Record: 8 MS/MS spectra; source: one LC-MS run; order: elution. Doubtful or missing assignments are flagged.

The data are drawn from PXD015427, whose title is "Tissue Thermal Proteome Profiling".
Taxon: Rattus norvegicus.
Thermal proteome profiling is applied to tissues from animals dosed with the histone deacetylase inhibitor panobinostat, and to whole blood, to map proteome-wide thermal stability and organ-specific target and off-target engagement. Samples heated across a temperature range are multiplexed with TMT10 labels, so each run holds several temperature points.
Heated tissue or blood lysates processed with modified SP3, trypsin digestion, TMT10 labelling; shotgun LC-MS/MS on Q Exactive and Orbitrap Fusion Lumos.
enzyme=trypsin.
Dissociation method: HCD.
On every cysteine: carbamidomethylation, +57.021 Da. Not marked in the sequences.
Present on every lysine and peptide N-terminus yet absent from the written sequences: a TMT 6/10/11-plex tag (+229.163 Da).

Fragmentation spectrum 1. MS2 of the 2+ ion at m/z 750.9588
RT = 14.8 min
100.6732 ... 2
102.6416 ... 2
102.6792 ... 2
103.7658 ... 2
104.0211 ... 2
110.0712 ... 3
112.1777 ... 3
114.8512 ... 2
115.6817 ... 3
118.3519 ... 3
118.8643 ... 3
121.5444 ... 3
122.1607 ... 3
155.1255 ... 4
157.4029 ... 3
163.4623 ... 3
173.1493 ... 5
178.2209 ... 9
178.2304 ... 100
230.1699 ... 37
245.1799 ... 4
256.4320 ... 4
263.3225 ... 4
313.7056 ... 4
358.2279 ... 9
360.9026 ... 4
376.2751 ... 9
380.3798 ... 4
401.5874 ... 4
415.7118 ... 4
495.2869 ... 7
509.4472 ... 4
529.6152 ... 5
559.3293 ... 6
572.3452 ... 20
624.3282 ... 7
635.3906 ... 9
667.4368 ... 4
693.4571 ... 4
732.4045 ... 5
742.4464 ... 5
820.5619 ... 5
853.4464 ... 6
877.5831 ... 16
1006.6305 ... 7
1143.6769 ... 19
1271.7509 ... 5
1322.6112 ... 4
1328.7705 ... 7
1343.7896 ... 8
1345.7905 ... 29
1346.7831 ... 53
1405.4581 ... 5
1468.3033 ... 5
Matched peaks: 110.0712 immonium H, 230.1699 cleaved tag, 358.2279 b1, 376.2751 y1, 495.2869 b2, 572.3452 y6++, 624.3282 b3, 742.4464 prec-NH3++, 820.5619 y3, 877.5831 y4, 1006.6305 y5, 1143.6769 y6
Suggested sequence: QHEGSKK (prob. 98%)

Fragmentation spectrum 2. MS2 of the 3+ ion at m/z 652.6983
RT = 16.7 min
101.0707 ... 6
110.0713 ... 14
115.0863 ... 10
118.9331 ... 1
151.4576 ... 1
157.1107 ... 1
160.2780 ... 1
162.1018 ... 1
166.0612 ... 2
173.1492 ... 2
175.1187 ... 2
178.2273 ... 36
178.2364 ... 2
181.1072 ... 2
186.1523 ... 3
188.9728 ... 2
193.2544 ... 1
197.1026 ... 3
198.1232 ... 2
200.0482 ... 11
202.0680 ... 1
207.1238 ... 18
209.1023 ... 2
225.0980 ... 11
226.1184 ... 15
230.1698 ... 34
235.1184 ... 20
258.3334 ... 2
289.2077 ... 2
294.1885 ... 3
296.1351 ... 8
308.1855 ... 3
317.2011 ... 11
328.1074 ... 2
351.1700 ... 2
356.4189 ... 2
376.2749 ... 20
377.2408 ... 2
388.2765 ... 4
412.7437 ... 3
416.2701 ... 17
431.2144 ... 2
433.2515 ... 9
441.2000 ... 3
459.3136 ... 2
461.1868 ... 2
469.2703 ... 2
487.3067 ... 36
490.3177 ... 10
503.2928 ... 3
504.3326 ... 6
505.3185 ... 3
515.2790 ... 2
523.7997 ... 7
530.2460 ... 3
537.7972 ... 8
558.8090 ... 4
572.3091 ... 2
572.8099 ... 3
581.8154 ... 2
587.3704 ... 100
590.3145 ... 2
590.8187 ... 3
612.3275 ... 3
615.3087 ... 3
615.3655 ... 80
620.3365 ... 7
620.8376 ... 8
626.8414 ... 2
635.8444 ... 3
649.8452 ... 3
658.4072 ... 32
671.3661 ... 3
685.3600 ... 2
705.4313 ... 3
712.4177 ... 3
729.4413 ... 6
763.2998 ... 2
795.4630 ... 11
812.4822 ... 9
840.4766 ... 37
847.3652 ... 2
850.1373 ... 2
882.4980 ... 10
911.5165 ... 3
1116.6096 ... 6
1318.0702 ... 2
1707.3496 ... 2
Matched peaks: 101.0707 immonium Q, 110.0713 immonium H, 181.1072 internal HA-CO, 197.1026 internal HS-CO, 198.1232 internal QP-CO, 207.1238 internal PH-CO, 209.1023 internal HA, 225.0980 internal HS, 226.1184 internal QP, 230.1698 cleaved tag, 235.1184 internal PH, 289.2077 a1, 294.1885 y3++, 296.1351 internal SHA, 317.2011 b1, 376.2749 y1, 388.2765 a2, 416.2701 b2, 459.3136 a3, 487.3067 b3, 490.3177 y2, 530.2460 internal PHSHA, 537.7972 b8++, 558.8090 y8++, 572.3091 b9-H2O++, 587.3704 y3, 615.3655 b4, 649.8452 b10++, 658.4072 y4, 671.3661 y10++, 685.3600 b11++, 712.4177 b5, 795.4630 y5, 812.4822 a6, 840.4766 b6, 882.4980 y6, 1116.6096 y8
Suggested sequence: SVAQPQPHSHAPNK (prob. 99%)

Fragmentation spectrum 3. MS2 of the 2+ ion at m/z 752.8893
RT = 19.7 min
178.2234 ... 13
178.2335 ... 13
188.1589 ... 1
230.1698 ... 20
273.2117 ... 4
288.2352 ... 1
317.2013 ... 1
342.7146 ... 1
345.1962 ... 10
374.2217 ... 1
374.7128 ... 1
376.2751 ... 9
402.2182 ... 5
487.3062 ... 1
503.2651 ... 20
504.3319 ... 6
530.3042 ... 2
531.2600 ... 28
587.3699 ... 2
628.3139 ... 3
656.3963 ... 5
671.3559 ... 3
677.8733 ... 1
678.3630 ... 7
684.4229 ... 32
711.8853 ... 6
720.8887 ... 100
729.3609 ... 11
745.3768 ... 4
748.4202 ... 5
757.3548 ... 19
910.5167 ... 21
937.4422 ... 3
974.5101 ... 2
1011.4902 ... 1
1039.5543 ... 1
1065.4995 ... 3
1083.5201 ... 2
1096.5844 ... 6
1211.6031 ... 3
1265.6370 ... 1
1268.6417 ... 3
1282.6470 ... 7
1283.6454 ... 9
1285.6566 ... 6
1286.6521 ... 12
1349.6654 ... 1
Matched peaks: 230.1698 cleaved tag, 317.2013 a1, 342.7146 y4-CH4SO++, 345.1962 b1, 374.2217 a2, 374.7128 y4++, 376.2751 y1, 402.2182 b2, 487.3062 y2-NH3, 503.2651 a3, 504.3319 y2, 531.2600 b3, 587.3699 y3-CH4SO, 628.3139 b4, 684.4229 y4-CH4SO, 720.8887 prec-CH4SO++, 729.3609 a5, 748.4202 y4, 757.3548 b5, 910.5167 y6-CH4SO, 937.4422 b7-CH4SO, 974.5101 y6, 1039.5543 y7-CH4SO, 1065.4995 b8-CH4SO, 1096.5844 y8-CH4SO
Suggested sequence: DGEPEPM[Oxidation]QK (prob. 99%)

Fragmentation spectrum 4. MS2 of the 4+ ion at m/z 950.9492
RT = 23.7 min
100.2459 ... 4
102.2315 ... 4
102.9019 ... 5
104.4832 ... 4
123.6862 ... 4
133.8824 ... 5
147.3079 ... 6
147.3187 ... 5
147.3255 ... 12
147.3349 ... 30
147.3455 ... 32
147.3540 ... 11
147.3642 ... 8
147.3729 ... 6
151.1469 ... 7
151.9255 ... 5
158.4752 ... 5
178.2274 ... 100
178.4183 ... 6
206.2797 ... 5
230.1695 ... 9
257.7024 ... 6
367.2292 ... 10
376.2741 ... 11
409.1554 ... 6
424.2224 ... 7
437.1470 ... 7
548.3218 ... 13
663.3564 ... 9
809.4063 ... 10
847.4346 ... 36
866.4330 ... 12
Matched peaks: 230.1695 cleaved tag, 367.2292 b1, 376.2741 y1, 424.2224 y6++, 548.3218 y3, 663.3564 y4, 809.4063 b5, 847.4346 y6, 866.4330 b6
Suggested sequence: HAEQNGPVDGQGDNPGTQAAEHGADTAVPSDGDK (prob. 60%) or anything else (prob. 40%)

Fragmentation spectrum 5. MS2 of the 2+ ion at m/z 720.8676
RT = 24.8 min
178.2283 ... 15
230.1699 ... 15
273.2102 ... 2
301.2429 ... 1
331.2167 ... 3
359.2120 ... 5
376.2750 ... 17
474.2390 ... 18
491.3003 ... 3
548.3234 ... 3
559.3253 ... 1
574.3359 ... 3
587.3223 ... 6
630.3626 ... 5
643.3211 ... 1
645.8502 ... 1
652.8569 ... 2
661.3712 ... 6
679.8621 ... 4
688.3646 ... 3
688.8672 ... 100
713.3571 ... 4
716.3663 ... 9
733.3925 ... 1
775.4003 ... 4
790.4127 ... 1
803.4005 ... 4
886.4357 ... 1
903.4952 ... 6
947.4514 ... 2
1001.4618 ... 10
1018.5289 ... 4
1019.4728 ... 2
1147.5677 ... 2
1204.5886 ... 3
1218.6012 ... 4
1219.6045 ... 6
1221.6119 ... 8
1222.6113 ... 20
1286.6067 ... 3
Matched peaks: 230.1699 cleaved tag, 331.2167 a1, 359.2120 b1, 376.2750 y1, 474.2390 b2, 491.3003 y2, 559.3253 a3, 574.3359 y3-CH4SO, 587.3223 b3, 661.3712 y4-CH4SO, 688.8672 prec-CH4SO++, 716.3663 b4, 775.4003 a5, 790.4127 y5-CH4SO, 803.4005 b5, 886.4357 b6-CH4SO, 903.4952 y6-CH4SO, 1001.4618 b7-CH4SO, 1018.5289 y7-CH4SO
Suggested sequence: EDLESM[Oxidation]DK (prob. 99%)

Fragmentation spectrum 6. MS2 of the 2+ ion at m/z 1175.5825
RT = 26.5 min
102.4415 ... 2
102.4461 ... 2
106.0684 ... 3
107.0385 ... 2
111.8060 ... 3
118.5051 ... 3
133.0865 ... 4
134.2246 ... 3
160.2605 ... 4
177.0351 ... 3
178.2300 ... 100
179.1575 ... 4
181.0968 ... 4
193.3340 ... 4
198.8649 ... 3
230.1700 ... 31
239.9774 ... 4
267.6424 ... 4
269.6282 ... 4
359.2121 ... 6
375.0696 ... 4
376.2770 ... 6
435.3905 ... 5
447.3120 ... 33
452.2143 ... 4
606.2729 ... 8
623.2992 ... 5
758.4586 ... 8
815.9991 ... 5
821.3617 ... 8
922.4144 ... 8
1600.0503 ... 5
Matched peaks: 230.1700 cleaved tag, 359.2121 b1, 376.2770 y1, 447.3120 y2, 606.2729 b3, 758.4586 y5, 821.3617 b5, 922.4144 b6
Suggested sequence: ESCQSTVQQEDAPVDAK (prob. 90%)

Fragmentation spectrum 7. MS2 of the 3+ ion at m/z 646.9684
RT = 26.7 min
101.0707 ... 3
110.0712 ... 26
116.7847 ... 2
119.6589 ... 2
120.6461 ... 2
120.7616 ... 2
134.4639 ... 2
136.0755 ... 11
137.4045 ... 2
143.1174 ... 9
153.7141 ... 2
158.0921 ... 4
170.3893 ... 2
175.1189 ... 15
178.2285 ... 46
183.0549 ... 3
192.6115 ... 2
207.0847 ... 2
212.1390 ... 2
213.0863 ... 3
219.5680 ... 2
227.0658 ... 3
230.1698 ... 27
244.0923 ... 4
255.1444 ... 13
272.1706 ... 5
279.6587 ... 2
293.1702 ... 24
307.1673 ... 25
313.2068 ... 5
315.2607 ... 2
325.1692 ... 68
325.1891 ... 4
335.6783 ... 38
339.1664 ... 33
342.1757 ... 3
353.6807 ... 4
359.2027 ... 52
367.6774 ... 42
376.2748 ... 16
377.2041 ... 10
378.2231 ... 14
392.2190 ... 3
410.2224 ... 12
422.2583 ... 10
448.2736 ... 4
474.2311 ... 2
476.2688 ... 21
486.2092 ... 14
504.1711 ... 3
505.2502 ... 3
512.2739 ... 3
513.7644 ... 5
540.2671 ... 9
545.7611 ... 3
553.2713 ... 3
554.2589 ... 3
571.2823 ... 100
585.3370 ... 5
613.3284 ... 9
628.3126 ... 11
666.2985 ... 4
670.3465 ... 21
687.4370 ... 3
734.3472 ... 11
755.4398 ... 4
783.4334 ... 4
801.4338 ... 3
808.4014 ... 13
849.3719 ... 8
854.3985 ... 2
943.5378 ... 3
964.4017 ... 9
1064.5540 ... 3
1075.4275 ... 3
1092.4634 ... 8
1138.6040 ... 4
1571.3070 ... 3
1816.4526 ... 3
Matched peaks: 101.0707 immonium Q, 110.0712 immonium H, 136.0755 immonium Y, 158.0921 y1-NH3, 175.1189 y1, 213.0863 internal DP, 230.1698 cleaved tag, 244.0923 internal QD, 255.1444 y2-NH3, 272.1706 y2, 339.1664 b3++, 342.1757 y3-NH3, 359.2027 y3, 367.6774 b4++, 377.2041 b1, 474.2311 y4, 476.2688 b2-CH4SO, 512.2739 a2, 540.2671 b2, 545.7611 b7++, 553.2713 y5-H2O, 554.2589 y5-NH3, 571.2823 y5, 613.3284 b3-CH4SO, 670.3465 b4-CH4SO, 734.3472 b4, 783.4334 b5-CH4SO, 849.3719 y7, 964.4017 y8, 1075.4275 y9-NH3, 1092.4634 y9
Suggested sequence: M[Oxidation]YHGIQDYDPDSPR (prob. 99%)

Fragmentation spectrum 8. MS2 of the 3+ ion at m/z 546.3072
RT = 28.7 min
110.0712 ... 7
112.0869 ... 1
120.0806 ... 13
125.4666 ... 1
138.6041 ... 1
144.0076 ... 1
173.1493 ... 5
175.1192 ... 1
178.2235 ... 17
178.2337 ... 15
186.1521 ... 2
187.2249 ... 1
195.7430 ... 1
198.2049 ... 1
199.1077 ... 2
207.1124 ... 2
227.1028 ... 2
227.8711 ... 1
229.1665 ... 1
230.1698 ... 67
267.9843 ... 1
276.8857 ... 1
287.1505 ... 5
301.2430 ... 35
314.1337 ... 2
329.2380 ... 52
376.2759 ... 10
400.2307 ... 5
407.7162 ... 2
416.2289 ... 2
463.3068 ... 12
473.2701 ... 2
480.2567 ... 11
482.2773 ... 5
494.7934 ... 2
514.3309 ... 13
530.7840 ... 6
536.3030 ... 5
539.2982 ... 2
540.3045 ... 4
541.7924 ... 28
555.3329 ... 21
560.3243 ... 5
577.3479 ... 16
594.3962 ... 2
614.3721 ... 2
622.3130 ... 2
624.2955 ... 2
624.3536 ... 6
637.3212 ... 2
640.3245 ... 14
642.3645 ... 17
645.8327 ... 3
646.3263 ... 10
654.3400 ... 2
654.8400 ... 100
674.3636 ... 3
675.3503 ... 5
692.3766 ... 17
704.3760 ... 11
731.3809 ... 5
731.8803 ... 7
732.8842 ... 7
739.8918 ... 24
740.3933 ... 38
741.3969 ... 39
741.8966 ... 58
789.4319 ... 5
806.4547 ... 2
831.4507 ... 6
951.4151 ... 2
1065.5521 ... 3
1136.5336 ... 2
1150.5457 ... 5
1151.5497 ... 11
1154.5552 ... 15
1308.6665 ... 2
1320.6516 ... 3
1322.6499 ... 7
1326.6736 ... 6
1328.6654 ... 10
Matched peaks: 112.0869 immonium R-NH3, 120.0806 immonium F, 199.1077 internal PE-CO, 227.1028 internal PE, 230.1698 cleaved tag, 301.2430 a1, 314.1337 internal PES, 329.2380 b1, 376.2759 y1, 416.2289 y5-NH3++, 463.3068 y2, 473.2701 b6++, 530.7840 b7++, 540.3045 prec-H2O+++, 541.7924 y7++, 555.3329 b3, 560.3243 y3-NH3, 577.3479 y3, 614.3721 a4, 622.3130 b9-H2O++, 624.3536 b4-H2O, 642.3645 b4, 645.8327 y9-H2O++, 646.3263 y9-NH3++, 654.8400 y9++, 674.3636 y4-H2O, 675.3503 y4-NH3, 692.3766 y4, 789.4319 b5, 831.4507 y5-NH3, 1065.5521 y7-NH3, 1308.6665 y9
Suggested sequence: VPESFRDNSK (prob. 99%)